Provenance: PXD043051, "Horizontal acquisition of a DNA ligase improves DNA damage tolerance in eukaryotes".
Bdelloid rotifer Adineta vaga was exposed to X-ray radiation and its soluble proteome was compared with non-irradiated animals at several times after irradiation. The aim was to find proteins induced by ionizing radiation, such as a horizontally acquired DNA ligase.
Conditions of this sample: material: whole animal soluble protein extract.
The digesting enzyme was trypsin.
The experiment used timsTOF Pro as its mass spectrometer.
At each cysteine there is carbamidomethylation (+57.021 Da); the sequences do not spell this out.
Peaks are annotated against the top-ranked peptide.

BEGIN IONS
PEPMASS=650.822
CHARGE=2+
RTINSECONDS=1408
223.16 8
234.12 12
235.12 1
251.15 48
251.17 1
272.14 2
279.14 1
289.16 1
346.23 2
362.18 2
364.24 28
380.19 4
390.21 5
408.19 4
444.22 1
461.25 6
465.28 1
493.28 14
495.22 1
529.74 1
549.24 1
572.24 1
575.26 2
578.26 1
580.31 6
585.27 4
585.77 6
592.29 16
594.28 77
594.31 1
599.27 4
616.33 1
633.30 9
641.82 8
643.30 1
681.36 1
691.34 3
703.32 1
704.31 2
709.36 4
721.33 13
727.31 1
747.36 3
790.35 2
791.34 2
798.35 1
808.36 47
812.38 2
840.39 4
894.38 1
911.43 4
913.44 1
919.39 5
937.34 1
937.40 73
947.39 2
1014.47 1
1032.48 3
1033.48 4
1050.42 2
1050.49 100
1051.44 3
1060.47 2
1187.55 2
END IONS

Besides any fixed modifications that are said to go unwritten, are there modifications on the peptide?
The answer is no.

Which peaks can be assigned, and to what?
289.16: y2 +NR | 390.21: y3 +T | 461.25: y4 +A | 592.29: y5 +M | 721.33: y6 +E | 808.36: y7 +S | 937.40: y8 +E | 1050.49: y9 +L | 1187.55: y10 +H | 594.28: y10²⁺ | 251.15: b2 +LH | 364.24: b3 +L | 493.28: b4 +E | 580.31: b5 +S | 709.36: b6 +E | 840.39: b7 +M | 911.43: b8 +A | 272.14: y2-NH3 | 444.22: y4-NH3 | 575.26: y5-NH3 | 703.32: y6-H2O | 790.35: y7-H2O | 791.34: y7-NH3 | 919.39: y8-H2O | 1032.48: y9-H2O | 585.27: y10-H2O²⁺ | 346.23: b3-H2O | 691.34: b6-H2O | 223.16: a2 | 465.28: a4 | 681.36: a6 | 641.82: prec-H2O²⁺ | 362.18: int. HLE-H2O | 380.19: int. HLE | 585.77: y10-H2O²⁺ iso1 | 1033.48: y9-H2O iso1

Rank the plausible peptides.
LHLESEMATNR
P(correct): 99%